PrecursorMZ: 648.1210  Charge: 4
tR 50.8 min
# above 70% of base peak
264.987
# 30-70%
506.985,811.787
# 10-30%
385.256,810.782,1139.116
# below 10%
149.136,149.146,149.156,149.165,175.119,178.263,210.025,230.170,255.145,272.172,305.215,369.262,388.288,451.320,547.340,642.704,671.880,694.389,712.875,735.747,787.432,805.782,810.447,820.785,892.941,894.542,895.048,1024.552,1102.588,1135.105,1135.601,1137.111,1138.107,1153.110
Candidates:
* [+304.2071]-K[+304.2071]AFEEESVEK[+304.2071]DIPR | fairly confident, 90%
Formula: C97[13C]21H192N22[15N]6O35; Theoretical neutral mass: 2588.4632 Da; Error: -3.2 ppm; Intensity explained: 13%; Cleavages seen: 5 of 13; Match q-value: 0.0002; Protein match: Chitinase-like protein 3 (Chil3, O35744); Taxon: Mus musculus; Measured neutral mass: 2588.455 Da; Order not shown by the fragments: A2-E6, S7-D11
Interpreted peaks:
ion	m/z
y1	175.119
y2-NH3	255.145
y2	272.172
cleaved tag	305.215
b1²⁺	369.262
y3	385.256
b6²⁺	671.880
b11³⁺	735.747

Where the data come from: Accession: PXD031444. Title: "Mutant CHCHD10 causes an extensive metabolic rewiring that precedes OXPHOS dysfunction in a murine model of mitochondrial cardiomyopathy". Organism: Mus musculus. Recorded for this sample: material: heart. Enzyme used for proteolysis: trypsin. The fragmentation method was HCD, and the measurements were made on Orbitrap Fusion Lumos.